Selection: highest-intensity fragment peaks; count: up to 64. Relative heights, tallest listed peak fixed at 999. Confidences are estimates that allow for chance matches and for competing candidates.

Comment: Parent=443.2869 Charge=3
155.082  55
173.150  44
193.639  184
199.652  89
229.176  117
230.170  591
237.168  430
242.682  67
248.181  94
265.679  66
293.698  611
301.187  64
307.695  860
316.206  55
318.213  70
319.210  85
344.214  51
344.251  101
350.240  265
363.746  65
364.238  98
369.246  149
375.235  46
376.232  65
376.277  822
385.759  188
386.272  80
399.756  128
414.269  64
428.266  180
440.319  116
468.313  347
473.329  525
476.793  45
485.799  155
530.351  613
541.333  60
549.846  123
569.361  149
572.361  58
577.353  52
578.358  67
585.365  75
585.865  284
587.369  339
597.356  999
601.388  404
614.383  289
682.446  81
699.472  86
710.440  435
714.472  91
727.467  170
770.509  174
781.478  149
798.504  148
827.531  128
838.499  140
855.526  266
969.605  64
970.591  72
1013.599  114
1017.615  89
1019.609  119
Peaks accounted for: 155.082 (internal GP) | 193.639 (b1++) | 230.170 (whole tag) | 237.168 (y2++) | 265.679 (y3++) | 307.695 (b3++) | 364.238 (b4++) | 376.277 (y1) | 386.272 (b1) | 399.756 (b5++) | 428.266 (b6++) | 468.313 (b2-NH3) | 473.329 (y2) | 476.793 (b7++) | 530.351 (y3) | 597.356 (b3-NH3) | 601.388 (y4) | 614.383 (b3) | 699.472 (a4) | 710.440 (b4-NH3) | 714.472 (y5) | 727.467 (b4) | 770.509 (a5) | 781.478 (b5-NH3) | 798.504 (b5) | 827.531 (a6) | 838.499 (b6-NH3) | 855.526 (b6)
Top candidate: (+229.16)-RVELAGPK(+229.16)
Conf.: very high, 99%
Other candidates: none found
Elemental formula: C54[13C]8H108N14[15N]2O15 | Monoisotopic mass: 1326.8389 Da | Matched intensity: 66% | Bond coverage: 6 of 7 | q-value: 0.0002 | Observed mass: 1326.839 Da

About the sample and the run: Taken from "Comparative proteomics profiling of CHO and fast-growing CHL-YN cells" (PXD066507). Organism(s): Cricetulus griseus. Experimental condition: tmt channels: CHO-K1-IgG cells, CHL-YN-IgG cells, lung tissue (triplicates); fraction: 12. The protease used was trypsin. Tandem mass spectra were obtained on Orbitrap Fusion Lumos by means of HCD fragmentation.